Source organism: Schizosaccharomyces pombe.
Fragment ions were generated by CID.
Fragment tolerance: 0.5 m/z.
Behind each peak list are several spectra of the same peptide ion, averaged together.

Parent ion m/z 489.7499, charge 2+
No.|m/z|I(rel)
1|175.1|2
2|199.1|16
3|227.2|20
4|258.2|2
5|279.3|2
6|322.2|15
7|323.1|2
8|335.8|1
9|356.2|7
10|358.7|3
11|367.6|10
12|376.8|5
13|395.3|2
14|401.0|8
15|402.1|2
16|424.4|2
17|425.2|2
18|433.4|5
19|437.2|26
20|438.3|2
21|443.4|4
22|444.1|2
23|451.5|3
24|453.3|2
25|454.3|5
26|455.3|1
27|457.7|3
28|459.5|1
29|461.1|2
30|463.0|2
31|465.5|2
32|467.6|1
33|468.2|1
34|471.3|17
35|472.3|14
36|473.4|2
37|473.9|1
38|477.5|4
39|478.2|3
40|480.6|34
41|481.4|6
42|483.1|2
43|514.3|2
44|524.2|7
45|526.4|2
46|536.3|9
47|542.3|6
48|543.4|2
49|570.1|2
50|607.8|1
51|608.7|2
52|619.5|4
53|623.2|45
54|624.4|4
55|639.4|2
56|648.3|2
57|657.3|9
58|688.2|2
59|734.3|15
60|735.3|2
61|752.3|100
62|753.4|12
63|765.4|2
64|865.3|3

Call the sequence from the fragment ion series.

For the precursor at m/z 489.7499 in charge state 2+, the neutral mass is 977.485 Da.

The y series goes from the C-terminus, and its starting value is water plus a proton (19.018):
y1 175.1: +156.1 = R
y2 322.2: +147.1 = possibly F, or M(+15.99)
y3 437.2: +115.0 = D
y4 536.3: +99.1 = V
y5 623.2: +86.9 = S
y6 752.3: +129.1 = E
y7 865.3: +113.0 = L/I
From the last y ion to the whole peptide (MH+): 113.2 = L/I

b series, N-terminal residue first, counted from a proton (1.007):
b2 227.2: +226.2 = a gap, perhaps E + P, or L/I + L/I
b3 356.2: +129.0 = E
b ion 542.3: +186.1 = a gap, perhaps W, or A + D, or E + G, or S + V
b ion 657.3: +115.0 = D
From the last b ion to the whole peptide (MH+, less water): 303.2 = a gap, perhaps F + R, or M(+15.99) + R

Putting the steps together: LLESVD[147.1 Da]R. This is not a full sequence. Mass does not tell L from I, so L stands for either.

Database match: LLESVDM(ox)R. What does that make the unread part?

147.1 = M(ox) (calculated 147.035)
Calculated mass 977.485 Da; observed 977.485 Da.

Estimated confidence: almost certain, 99%
Marked peaks: y1 = 175.1, a2 = 199.1, b2 = 227.2, y2 = 322.2, b3 = 356.2, y6-H2O^2 = 367.6, y6^2 = 376.8, y3 = 437.2, y3 13C = 438.3, precursor-H2O^2 = 480.6, b5-H2O = 524.2, y4 = 536.3, b5 = 542.3, b5 13C = 543.4, y5 = 623.2, b6-H2O = 639.4, b6 = 657.3, y6-H2O = 734.3, y6 = 752.3, y6 13C = 753.4, y7 = 865.3